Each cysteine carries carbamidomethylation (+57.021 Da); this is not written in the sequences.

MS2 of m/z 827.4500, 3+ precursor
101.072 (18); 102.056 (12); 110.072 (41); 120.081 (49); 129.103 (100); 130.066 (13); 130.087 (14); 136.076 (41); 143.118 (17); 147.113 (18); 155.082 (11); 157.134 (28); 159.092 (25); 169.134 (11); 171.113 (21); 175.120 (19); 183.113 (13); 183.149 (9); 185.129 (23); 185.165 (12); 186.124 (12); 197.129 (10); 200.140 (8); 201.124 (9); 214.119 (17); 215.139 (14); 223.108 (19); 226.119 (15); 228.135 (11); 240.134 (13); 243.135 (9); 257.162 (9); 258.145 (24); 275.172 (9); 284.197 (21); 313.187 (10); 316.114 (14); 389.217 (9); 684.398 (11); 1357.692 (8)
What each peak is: 129.103 y1-H2O, 120.081 F immonium, 110.072 H immonium, 159.092 W immonium, 258.145 y2-NH3, 284.197 b3, 171.113 b2, 147.113 y1, 101.072 Q immonium, 143.118 a2, 130.087 y1-NH3, 316.114 DEA internal, 102.056 E immonium, 313.187 VNV internal, 257.162 y2-H2O, 389.217 y3, 275.172 y2, 1357.692 y10
Proposed peptide: LGIVNVDEAVLHFKEWQLNQK [fairly confident, 90%]
Modifications: none
Share of listed intensity explained: 56%
Cleavages seen: 6 of 20
Source protein: Phosphoinositide 3-kinase adapter protein 1 (PIK3AP1, Q6ZUJ8)
Location: 617-637

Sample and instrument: Material from Homo sapiens was analysed. Conditions of this sample: material: peripheral blood mononuclear cells; treatment: inflammatory stimulation; extract: cytoplasmic protein fraction; method: Q Exactive, shotgun LC-MS/MS. The proteins were cleaved with trypsin. The experiment used HCD for fragmentation.